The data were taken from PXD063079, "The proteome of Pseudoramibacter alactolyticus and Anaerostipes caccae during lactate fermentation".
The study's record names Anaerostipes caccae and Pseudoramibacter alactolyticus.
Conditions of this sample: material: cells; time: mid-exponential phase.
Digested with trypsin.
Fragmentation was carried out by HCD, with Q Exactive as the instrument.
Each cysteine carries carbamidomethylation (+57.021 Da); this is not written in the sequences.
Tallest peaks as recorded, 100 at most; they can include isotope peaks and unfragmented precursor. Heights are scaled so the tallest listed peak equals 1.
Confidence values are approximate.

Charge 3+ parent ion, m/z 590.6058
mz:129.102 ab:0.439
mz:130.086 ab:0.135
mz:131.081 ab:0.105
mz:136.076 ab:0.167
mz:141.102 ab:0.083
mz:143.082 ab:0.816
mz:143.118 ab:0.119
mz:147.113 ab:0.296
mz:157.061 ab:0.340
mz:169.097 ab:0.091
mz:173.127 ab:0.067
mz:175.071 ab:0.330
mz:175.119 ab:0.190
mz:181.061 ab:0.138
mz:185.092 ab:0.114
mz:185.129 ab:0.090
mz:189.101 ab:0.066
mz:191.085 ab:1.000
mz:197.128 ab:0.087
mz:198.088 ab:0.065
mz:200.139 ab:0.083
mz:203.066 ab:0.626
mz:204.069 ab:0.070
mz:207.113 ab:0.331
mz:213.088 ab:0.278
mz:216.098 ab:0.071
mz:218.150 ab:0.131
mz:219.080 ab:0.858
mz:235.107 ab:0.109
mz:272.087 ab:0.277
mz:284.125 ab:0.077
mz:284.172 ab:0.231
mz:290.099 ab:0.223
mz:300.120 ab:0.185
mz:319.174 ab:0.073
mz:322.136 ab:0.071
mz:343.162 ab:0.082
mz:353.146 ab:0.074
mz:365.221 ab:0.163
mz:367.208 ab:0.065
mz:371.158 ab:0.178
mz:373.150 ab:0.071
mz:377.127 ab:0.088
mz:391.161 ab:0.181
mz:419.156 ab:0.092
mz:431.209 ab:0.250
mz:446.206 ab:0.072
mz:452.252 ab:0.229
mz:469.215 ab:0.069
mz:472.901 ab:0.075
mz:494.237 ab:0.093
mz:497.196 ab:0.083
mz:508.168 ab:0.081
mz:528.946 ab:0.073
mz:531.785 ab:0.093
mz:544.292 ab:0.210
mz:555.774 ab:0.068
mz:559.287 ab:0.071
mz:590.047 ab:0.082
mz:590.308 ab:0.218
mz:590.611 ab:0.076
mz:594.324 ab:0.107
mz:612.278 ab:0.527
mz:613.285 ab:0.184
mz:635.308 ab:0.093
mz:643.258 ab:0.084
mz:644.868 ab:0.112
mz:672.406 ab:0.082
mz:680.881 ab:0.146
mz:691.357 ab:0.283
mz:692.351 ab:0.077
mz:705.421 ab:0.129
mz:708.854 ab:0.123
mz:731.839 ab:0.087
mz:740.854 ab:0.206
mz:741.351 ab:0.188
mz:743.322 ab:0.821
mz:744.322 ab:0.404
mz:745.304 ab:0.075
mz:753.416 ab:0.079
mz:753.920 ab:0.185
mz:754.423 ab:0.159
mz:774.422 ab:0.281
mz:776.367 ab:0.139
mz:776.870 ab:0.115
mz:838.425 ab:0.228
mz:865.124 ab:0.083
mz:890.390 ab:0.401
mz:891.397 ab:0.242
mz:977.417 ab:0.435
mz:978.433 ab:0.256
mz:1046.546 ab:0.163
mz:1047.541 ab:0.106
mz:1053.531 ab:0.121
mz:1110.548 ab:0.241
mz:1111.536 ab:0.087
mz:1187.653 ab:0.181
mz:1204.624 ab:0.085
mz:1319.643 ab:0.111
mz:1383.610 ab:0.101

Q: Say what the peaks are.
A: y1 147.113; y2 284.172; y3 431.209; y4 544.292; y5 691.357; y6 838.425; y8 1053.531; y9 1110.548; y9^2+ 555.774; y12 1383.610; y13^2+ 740.854; y13^3+ 494.237; y14^2+ 776.367; b2 219.080; y1-18 129.102; y1-17 130.086; y3-64 367.208; y9-64 1046.546; y12-64 1319.643; y13-64^2+ 708.854; y13-18^2+ 731.839; a2 191.085; internal SAG-18 198.088; internal SAG 216.098; internal APD 284.125; internal PDS 300.120; internal APDS 371.158; y13^2+ isotope 741.351; y14^2+ isotope 776.870; y9-64 isotope 1047.541

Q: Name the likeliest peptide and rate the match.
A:
#1 SMAPDSAGSQFFIM[Oxidation]HK: 99%